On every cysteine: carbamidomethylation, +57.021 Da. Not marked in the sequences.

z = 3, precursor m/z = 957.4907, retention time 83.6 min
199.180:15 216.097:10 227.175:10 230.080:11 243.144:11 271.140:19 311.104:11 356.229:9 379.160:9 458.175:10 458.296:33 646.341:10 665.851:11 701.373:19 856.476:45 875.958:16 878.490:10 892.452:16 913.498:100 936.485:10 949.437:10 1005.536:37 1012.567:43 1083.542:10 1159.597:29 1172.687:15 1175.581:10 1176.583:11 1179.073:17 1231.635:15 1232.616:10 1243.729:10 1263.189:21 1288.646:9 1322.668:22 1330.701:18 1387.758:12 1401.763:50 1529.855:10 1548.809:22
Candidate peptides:
* ILNGELDHLPEVAFYM(ox)VGPIEEVAAK (very likely, 90%)
Modifications: oxidation on M16 | Precursor mass error: -2.4 ppm | Explained intensity: 57% | Cleavages seen: 12 of 25 | Protein match: ATP synthase subunit beta (A0A7M6UFJ1) | Residues: 485-510 | Taxon: Nasonia vitripennis | Observed mass: 2869.450 Da | Order not shown by the fragments: N3-H8, P10-E11, P19-I20, E21-K26
What each peak is: 199.180 [a_2]; 227.175 [b_2]; 311.104 [internal YM(ox)]; 458.175 [internal FYM(ox)]; 646.341 [y_6]; 665.851 [b_12++]; 701.373 [b_13++]; 856.476 [y_8]; 892.452 [b_8]; 913.498 [y_9]; 1005.536 [b_9]; 1012.567 [y_10]; 1159.597 [y_11]; 1231.635 [b_11]; 1322.668 [y_12]; 1330.701 [b_12]; 1548.809 [b_14]

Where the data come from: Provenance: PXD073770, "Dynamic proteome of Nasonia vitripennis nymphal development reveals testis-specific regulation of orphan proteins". Origin (species): Nasonia vitripennis. Protein cleavage by trypsin. Instrument for these spectra: Q Exactive HF.